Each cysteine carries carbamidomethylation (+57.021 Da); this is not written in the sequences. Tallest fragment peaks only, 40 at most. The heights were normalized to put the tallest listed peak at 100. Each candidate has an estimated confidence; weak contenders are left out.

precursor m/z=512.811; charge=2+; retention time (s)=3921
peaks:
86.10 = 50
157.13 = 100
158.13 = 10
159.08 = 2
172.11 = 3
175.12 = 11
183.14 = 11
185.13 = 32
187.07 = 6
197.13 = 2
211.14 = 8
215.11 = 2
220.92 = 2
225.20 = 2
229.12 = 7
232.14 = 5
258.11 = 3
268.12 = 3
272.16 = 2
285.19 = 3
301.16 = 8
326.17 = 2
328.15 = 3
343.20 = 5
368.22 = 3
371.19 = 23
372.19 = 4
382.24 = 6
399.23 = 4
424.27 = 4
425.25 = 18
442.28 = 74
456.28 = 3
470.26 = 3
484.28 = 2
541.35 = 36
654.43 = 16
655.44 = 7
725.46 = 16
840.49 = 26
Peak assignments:
175.12 → y1 +R
232.14 → y2 +G
442.28 → y4 +PI
541.35 → y5 +V
654.43 → y6 +L
725.46 → y7 +A
840.49 → y8 +D
185.13 → b2 +AI
371.19 → b4 +DA
484.28 → b5 +L
215.11 → y2-NH3
424.27 → y4-H2O
425.25 → y4-NH3
157.13 → a2
272.16 → a3
343.20 → a4
456.28 → a5
159.08 → internal-DA-CO
187.07 → internal-DA
211.14 → internal-PI
229.12 → internal-ID
86.10 → immonium L/I
Ranking:
1. AIDALVPIGR: confident, 99%
Elemental formula: C46H81N13O13
Calculated monoisotopic mass: 1023.6077 Da
Intensity explained: 85%
Bond coverage: 7 of 9
Protein: ATP synthase subunit alpha (atpA, Q04HT7)
Taxon: Streptococcus pneumoniae
Neutral mass: 1023.607 Da
Stretches of unproven order: A1-I2, P7-I8

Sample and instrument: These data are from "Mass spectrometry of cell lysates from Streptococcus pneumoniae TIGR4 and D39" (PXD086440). Species listed for the study: Streptococcus pneumoniae TIGR4 and Streptococcus pneumoniae D39. The sample: strain: TIGR4; genotype: wild type; material: cell lysate; extract: size-exclusion fractions 4-5, >10 kDa, SDS-PAGE band. Protease: trypsin. Run on Q Exactive HF.